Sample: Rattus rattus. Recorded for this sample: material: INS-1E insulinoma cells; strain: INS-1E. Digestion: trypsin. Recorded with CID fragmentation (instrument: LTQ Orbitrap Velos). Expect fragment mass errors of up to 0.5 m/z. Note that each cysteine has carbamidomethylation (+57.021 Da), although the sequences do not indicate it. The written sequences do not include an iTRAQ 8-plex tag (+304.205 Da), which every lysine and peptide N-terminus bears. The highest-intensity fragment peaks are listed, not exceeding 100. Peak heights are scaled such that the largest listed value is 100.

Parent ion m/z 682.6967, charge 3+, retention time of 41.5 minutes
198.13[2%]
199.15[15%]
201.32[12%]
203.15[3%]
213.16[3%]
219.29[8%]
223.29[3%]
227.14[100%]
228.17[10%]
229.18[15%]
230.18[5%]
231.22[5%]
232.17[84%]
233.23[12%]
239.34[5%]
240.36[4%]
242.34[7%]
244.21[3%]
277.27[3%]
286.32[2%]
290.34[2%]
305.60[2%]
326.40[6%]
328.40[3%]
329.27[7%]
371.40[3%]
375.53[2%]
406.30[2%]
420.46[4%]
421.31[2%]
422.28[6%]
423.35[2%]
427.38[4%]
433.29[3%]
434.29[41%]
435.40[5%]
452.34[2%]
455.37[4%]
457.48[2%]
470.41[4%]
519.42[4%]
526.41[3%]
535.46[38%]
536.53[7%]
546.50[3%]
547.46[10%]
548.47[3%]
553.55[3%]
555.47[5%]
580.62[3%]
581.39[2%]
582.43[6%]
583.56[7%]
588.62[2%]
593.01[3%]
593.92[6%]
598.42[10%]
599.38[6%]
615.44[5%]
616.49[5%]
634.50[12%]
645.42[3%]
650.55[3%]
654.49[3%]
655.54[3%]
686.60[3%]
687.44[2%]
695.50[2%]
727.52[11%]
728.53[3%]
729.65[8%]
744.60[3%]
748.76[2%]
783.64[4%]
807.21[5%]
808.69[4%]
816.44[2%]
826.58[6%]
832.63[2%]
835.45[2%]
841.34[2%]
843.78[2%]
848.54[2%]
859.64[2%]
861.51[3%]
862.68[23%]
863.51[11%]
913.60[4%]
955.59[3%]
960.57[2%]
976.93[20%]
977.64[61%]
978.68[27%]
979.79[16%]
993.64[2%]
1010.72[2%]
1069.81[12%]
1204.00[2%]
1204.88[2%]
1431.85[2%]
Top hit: ELSLDDPEVEQVRGR
Confidence in the match: 0.99
Mods: only the fixed ones
Molecular formula: C79[13C]7H144N25[15N]O31
Theoretical neutral mass: 2045.0696 Da
Intensity explained: 46%
Backbone bonds with an ion: 10 of 14
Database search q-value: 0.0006
Source protein: Alanyl-tRNA editing protein Aarsd1 (Aarsd1, Q5XI97)
Residues: 172-186
Labelled peaks: {"232.17": "y2+", "977.64": "b6+", "434.29": "b1+ or y11+++", "535.46": "y9++", "978.68": "b6+ iso1", "862.68": "b5+", "634.50": "b3+", "1069.81": "y9+", "863.51": "b5+ iso1", "727.52": "y6-NH3+", "598.42": "y5-NH3+", "547.46": "b2+", "616.49": "b3-H2O+", "807.21": "y14++", "615.44": "y5+", "519.42": "a2+", "650.55": "y11++", "548.47": "b2+ iso1", "593.01": "y10++", "728.53": "y6-NH3+ iso1", "744.60": "y6+", "1431.85": "b10+", "843.78": "y7+"}